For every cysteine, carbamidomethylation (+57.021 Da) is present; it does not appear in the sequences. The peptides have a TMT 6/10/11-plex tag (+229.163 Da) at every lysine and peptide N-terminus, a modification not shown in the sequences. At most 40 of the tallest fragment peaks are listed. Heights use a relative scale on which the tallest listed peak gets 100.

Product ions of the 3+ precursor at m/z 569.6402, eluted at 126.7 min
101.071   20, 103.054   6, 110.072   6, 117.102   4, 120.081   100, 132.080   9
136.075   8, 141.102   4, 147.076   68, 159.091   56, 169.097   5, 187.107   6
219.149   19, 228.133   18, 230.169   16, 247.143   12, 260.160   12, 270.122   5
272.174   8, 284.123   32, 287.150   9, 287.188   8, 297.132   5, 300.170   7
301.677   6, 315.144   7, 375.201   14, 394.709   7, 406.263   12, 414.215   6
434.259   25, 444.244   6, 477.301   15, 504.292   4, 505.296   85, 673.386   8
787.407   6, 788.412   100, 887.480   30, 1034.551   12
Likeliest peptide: GFAPADVFVQWLQ [firm]
Formula: C80[13C]4H120N17[15N]O20
Monoisotopic mass: 1705.9031 Da
Bonds covered: 9 of 12
Measured neutral mass: 1705.899 Da
Cleavage: one end was not made by the enzyme
Peak labels: 101.07 (immonium Q), 120.08 (immonium F), 141.10 (int(AP-CO)), 147.08 (y1), 159.09 (immonium W), 169.10 (int(AP)), 219.15 (int(VF-CO)), 228.13 (int(VQ)), 230.17 (whole tag), 247.14 (int(VF)), 260.16 (y2), 272.17 (int(WL-CO)), 284.12 (int(PAD)), 287.15 (int(QW-CO)), 287.19 (b1), 300.17 (int(WL)), 315.14 (int(QW)), 375.20 (int(FVQ)), 406.26 (a2), 414.22 (int(VQW)), 434.26 (b2), 477.30 (a3), 505.30 (b3), 673.39 (b5), 788.41 (b6), 887.48 (b7), 1034.55 (b8)

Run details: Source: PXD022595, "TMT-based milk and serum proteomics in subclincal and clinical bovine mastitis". Sample organism: Bos taurus. The digest was prepared with trypsin. What were the spectra measured on? Q Exactive.